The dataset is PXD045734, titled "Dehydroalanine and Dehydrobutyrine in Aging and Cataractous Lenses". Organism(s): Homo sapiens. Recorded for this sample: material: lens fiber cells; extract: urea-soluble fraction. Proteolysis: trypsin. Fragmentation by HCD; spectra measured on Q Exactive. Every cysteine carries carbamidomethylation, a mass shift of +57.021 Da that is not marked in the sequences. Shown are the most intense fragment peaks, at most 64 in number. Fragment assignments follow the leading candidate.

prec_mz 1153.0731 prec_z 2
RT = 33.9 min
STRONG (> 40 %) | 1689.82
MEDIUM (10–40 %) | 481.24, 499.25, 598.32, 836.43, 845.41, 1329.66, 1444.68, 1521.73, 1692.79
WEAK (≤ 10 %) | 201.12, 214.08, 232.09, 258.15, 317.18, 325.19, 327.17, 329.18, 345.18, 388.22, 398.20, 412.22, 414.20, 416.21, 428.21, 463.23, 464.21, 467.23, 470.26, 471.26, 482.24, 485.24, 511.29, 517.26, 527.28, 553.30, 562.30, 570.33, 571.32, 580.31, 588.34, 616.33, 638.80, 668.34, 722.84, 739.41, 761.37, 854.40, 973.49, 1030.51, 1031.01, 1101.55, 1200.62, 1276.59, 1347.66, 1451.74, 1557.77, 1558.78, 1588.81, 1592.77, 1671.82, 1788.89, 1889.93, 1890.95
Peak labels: {"854.40": "y9", "1521.73": "y15", "761.37": "y15²⁺", "1592.77": "y16 +A", "1689.82": "y17 +P", "845.41": "y17²⁺", "1788.89": "y18 +V", "1889.93": "y19 +T", "232.09": "b3 +SSG", "345.18": "b4 +L", "416.21": "b5 +A", "517.26": "b6 +T", "616.33": "b7 +V", "1451.74": "b15", "1588.81": "b16 +H", "1030.51": "b21²⁺", "1671.82": "y17-H2O", "214.08": "b3-H2O", "327.17": "b4-H2O", "398.20": "b5-H2O", "499.25": "b6-H2O", "598.32": "b7-H2O", "317.18": "a4", "388.22": "a5", "588.34": "a7", "201.12": "internal TV", "258.15": "internal SGL", "329.18": "internal SGLA", "668.34": "internal PGLERD", "1031.01": "b21²⁺ isotope"}
Peptide: SSGLATVPAPGLERDHGAVEDLGG
ID confidence: highly likely, 90%
Alternative assignments: none found
Modified residues: none | Molecular formula: C97H157N29O36 | Monoisotopic mass: 2304.1346 Da | Explained intensity: 59% | Cleavages seen: 10 of 23 | From protein: Phakinin (BFSP2, Q13515) | Peptide ends: one end was not made by the enzyme | Stretches of unproven order: S1-G3, P10-D15, G17-D21, L22-G24